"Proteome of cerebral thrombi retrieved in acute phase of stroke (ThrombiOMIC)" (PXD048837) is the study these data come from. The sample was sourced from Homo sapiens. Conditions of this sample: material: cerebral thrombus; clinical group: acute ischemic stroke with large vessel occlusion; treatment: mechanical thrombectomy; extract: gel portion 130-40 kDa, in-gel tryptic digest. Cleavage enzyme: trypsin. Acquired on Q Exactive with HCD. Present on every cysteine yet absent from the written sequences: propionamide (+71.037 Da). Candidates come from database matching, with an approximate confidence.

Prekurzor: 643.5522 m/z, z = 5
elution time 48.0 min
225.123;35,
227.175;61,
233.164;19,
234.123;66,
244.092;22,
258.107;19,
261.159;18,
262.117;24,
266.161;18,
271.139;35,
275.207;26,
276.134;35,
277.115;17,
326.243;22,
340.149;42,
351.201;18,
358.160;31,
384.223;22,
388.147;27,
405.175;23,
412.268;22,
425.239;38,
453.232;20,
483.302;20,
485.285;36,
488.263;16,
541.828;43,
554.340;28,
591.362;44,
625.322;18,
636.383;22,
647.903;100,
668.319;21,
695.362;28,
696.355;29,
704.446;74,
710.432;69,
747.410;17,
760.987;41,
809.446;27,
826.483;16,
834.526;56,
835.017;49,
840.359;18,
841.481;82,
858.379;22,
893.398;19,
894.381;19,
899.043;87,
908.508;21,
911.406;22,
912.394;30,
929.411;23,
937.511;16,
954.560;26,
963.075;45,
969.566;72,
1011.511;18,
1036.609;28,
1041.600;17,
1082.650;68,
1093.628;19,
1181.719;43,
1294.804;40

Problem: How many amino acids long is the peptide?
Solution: The peptide has 29 residues.

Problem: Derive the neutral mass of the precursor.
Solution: 3212.725 Da, i.e. (m/z − 1.00728) × 5.

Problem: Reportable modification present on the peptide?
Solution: No, none to report.

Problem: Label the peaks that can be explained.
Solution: 275.207 is y2, 412.268 is y3, 483.302 is y4, 554.340 is y5, 710.432 is y7, 969.566 is y9, 485.285 is y9 2+, 1082.650 is y10, 541.828 is y10 2+, 1181.719 is y11, 591.362 is y11 2+, 1294.804 is y12, 647.903 is y12 2+, 704.446 is y13 2+, 760.987 is y14 2+, 834.526 is y15 2+, 899.043 is y16 2+, 963.075 is y17 2+, 1036.609 is y18 2+, 1093.628 is y19 2+, 358.160 is b3, 858.379 is b8, 929.411 is b9, 636.383 is y6-NH3, 954.560 is y17-NH3 2+, 225.123 is b2-H2O, 340.149 is b3-H2O, 453.232 is b4-H2O, 668.319 is b6-H2O, 911.406 is b9-H2O, 912.394 is b9-NH3, 227.175 is internal LI, 233.164 is internal FL-CO, 234.123 is internal NF-CO, 244.092 is internal DGA, 258.107 is internal QE, 261.159 is internal FL, 262.117 is internal NF, 266.161 is internal HK, 276.134 is internal FQ, 277.115 is internal EF, 326.243 is internal ILV, 388.147 is internal NTDG, 405.175 is internal FQE

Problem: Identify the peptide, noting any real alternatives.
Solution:
#1 ELDINTDGAVNFQEFLILVIKMGVAAHKK	very strong, 99%

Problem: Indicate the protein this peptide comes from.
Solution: Protein S100-A8 (S100A8, P05109), residues 57 to 85.

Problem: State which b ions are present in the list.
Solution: b3, b8 and b9.

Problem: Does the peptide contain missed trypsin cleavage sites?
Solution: Cleavage did not occur after K21 and K28; the total is 2.

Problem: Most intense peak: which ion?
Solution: m/z 647.903 = y12 2+; the last 12 residues (LVIKMGVAAHKK), charge 2+.